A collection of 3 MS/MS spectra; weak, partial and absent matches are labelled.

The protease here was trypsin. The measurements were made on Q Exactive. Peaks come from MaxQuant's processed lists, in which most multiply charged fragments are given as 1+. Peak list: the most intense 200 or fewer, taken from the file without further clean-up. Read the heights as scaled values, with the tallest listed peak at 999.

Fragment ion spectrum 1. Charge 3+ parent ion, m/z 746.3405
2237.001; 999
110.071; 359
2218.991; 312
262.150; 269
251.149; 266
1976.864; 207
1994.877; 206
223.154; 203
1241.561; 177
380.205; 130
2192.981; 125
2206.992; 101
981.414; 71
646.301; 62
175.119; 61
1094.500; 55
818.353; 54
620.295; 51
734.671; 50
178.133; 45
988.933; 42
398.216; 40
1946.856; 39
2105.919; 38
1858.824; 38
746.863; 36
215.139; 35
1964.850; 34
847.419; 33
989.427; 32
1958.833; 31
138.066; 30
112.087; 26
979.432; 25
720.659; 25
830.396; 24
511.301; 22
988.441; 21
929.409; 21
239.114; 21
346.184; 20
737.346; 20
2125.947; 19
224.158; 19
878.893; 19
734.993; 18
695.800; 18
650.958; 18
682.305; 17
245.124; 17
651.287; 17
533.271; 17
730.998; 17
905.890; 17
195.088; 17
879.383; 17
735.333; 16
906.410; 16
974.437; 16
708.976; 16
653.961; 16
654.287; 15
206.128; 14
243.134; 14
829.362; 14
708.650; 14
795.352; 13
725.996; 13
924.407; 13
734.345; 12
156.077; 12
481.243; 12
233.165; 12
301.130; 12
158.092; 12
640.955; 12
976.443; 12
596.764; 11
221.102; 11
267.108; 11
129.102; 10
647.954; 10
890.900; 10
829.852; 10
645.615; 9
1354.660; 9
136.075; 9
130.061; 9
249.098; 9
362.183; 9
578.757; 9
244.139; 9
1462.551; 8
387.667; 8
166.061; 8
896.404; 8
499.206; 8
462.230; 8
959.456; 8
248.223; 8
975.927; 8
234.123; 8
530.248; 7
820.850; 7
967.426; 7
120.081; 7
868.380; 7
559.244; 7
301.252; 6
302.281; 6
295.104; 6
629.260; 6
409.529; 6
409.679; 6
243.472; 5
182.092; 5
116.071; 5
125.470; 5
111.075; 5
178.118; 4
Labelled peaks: y1 at 175.119, y2 at 262.150, y4 at 462.230, y5 at 533.271, y6 at 620.295, y8 at 847.419, y16^2 at 829.362, y17^2 at 878.893, y18^2 at 929.409, y19 at 1994.877, y20^3 at 708.650, b2 at 243.134, b4 at 481.243, b13^2 at 695.800, b19^2 at 988.441, y1-NH3 at 158.092, y2-H2O at 244.139, y2-NH3 at 245.124, y8-NH3 at 830.396, y9-NH3^2 at 499.206, y16-NH3^2 at 820.850, y19-H2O at 1976.864, y19-H2O^2 at 988.933, y20-H2O at 2105.919, b3-H2O at 362.183, b17-H2O^2 at 879.383, b19-NH3 at 1958.833, b19-H2O^2 at 979.432, a2 at 215.139, prec at 2237.001, imm(H) at 110.071, imm(R-NH3) at 112.087, imm(H)+i at 111.075, y19-H2O^2+i at 989.427
Proposed peptide: LEHTVNNLGASSENLSAAESR and a calcium ion in place of two protons (+37.947 Da), position not fixed by the fragments [0.40]
Precursor neutral mass: 2236.000 Da

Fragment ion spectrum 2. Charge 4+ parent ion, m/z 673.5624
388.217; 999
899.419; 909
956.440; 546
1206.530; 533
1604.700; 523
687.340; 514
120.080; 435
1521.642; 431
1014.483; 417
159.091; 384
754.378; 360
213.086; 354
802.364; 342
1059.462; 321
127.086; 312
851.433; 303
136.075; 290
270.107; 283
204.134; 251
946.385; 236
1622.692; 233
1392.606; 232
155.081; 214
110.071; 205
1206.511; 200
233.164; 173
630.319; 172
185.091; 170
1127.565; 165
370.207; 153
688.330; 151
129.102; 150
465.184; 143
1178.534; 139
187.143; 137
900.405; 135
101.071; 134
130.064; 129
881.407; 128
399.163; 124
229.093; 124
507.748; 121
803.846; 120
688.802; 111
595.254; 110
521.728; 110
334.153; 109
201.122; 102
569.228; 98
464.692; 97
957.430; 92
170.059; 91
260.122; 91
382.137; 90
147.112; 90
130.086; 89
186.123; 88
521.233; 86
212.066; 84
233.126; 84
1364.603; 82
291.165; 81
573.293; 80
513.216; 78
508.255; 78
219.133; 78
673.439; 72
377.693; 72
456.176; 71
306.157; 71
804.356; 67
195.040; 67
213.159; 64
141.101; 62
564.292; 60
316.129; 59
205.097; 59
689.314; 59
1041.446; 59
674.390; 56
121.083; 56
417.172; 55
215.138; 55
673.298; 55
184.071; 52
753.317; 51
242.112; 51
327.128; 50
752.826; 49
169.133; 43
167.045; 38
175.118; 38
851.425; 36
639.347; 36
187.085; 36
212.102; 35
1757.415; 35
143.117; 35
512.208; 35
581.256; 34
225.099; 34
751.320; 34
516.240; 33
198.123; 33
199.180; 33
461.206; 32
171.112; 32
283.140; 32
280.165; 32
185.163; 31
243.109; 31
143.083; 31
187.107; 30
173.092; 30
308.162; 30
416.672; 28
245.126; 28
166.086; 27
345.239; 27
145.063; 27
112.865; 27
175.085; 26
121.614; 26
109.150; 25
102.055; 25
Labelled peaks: y1 at 147.112, y2 at 204.134, y3 at 291.165, y4 at 388.217, y6 at 573.293, y7 at 630.319, y8 at 687.340, y9 at 802.364, y10 at 899.419, y11 at 956.440, b2 at 229.093, b10 at 946.385, b10^3 at 316.129, b11 at 1059.462, b12 at 1206.530, b13 at 1392.606, b14 at 1521.642, b15 at 1622.692, y1-H2O at 129.102, y1-NH3 at 130.086, y2-H2O at 186.123, y2-NH3 at 187.107, y4-H2O at 370.207, y10-H2O at 881.407, b2-NH3 at 212.066, b10-H2O^2 at 464.692, b10-NH3^2 at 465.184, b11-H2O at 1041.446, b11-H2O^2 at 521.233, b11-NH3^2 at 521.728, b12-NH3^2 at 595.254, b14-NH3^2 at 752.826, b15-H2O at 1604.700, a12 at 1178.534, int. GP-CO at 127.086, int. IG-CO at 143.117, int. GP at 155.081, int. IG at 171.112, int. PS at 185.091, int. TI-CO at 187.143, int. SL at 201.122, int. PN[Deamidated] at 213.086, int. TI at 215.138, int. HS at 225.099, int. PSG at 242.112, int. GGQ at 243.109, int. GPN[Deamidated] at 270.107, int. GQP at 283.140, int. FW-CO at 306.157, int. GPN[Deamidated]G at 327.128, int. FW at 334.153, int. WET-H2O at 399.163, int. WET at 417.172, int. PN[Deamidated]GGGQ at 512.208, imm(Q) at 101.071, imm(E) at 102.055, imm(H) at 110.071, imm(F) at 120.080, imm(W) at 159.091, imm(F)+i at 121.083
Proposed peptide: NNGGGHANHSLFWETIGPN[Deamidated]GGGQPSGK [0.99]
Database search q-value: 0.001; Precursor neutral mass: 2690.220 Da

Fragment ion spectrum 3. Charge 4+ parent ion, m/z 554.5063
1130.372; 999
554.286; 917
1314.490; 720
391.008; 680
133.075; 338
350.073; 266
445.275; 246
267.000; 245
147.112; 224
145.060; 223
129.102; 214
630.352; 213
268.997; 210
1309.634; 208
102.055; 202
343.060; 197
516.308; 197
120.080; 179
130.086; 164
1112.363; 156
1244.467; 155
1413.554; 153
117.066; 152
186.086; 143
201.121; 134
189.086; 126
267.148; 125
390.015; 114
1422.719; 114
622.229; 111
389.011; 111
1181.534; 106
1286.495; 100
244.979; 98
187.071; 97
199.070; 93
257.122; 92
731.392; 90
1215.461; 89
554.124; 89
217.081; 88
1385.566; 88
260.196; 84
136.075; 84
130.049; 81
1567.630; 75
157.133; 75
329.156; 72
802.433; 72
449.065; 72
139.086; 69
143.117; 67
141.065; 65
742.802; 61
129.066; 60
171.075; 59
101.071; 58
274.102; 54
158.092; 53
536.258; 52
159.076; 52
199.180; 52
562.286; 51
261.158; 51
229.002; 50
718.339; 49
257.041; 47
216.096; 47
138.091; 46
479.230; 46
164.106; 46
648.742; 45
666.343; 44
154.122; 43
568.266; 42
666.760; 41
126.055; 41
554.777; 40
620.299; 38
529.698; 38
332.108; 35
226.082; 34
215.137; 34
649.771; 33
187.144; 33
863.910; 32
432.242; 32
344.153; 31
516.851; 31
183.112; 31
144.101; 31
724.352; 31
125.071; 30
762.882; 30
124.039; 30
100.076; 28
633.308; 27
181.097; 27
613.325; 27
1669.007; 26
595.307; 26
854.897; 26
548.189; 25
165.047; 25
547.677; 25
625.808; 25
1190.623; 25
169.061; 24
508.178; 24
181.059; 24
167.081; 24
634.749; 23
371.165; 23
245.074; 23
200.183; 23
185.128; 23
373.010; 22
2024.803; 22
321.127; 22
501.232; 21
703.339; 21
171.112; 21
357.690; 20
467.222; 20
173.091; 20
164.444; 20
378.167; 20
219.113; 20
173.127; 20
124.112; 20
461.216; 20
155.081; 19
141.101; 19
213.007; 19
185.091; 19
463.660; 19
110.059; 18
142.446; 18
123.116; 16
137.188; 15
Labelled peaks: y1 at 147.112, y2 at 260.196, y4 at 445.275, y5 at 516.308, y6 at 630.352, y7 at 731.392, y8 at 802.433, y13 at 1309.634, y14 at 1422.719, b2 at 145.060, b3 at 274.102, b11 at 1130.372, b13 at 1314.490, b14 at 1413.554, y1-H2O at 129.102, y1-NH3 at 130.086, y6-NH3 at 613.325, y7-NH3^2 at 357.690, y14-NH3^2 at 703.339, y17-NH3^2 at 854.897, b11-H2O at 1112.363, b16-H2O at 1567.630, a2 at 117.066, a13 at 1286.495, a14 at 1385.566, int. AGQ at 257.122, int. SED at 332.108, int. TNAG at 344.153, int. NAGQ at 371.165, imm(Q) at 101.071, imm(E) at 102.055
Proposed peptide: SGESEDSTIADIAVATNAGQIK, carrying a calcium ion in place of two protons (+37.947 Da) at an undetermined site [0.90]
Precursor neutral mass: 2213.996 Da